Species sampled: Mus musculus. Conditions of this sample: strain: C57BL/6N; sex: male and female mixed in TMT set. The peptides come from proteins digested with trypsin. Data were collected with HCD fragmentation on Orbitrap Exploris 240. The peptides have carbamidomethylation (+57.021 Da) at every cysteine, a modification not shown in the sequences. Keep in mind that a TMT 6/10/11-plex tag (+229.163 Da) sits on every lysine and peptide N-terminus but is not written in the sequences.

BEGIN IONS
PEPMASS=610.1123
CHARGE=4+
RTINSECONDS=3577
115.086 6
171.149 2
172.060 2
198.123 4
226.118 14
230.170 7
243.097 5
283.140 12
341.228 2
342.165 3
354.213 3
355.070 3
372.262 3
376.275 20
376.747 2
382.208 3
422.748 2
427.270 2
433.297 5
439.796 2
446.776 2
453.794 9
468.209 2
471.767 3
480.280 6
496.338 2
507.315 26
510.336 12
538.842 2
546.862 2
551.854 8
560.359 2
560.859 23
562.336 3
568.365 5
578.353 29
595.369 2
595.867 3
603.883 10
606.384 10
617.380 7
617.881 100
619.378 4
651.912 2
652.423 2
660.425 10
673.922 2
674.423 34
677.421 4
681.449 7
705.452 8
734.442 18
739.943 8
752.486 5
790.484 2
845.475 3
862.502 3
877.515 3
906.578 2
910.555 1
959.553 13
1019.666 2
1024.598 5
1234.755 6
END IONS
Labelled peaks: 376.275 [y1+ +K], 507.315 [y2+ +M], 578.353 [y3+ +A], 677.421 [y4+ +V], 734.442 [y5+ +G], 862.502 [y6+ +Q], 959.553 [y7+ +P], 480.280 [y7++], 372.262 [b3++ +KGV], 906.578 [b4+ +Y], 453.794 [b4++], 1019.666 [b5+ +L], 510.336 [b5++], 560.859 [b6++ +T], 1234.755 [b7+ +N], 617.881 [b7++], 674.423 [b8++ +I], 739.943 [b9++ +M], 845.475 [y6-NH3+], 471.767 [y7-NH3++], 551.854 [b6-H2O++], 198.123 [internal-PQ-CO], 226.118 [internal-PQ], 283.140 [internal-PQG], 382.208 [internal-PQGV], 230.170 [intact tag]
First choice: KGVYLTNIMPQGVAMK (high, 99%)
Modified residues: only the fixed ones | Chemical formula: C102[13C]12H192N23[15N]3O27S2 | Theoretical neutral mass: 2436.4205 Da | Mass error: -0.2 ppm | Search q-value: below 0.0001 | Organism: Mus musculus
Further peaks fit a co-eluting peptide: LGPALATGNVVVMK [z=3] - 568.365 [b4+], 606.384 [y3+], 681.449 [b5+], 705.452 [y4+], 752.486 [b6+], 910.555 [b8+], 1024.598 [b9+]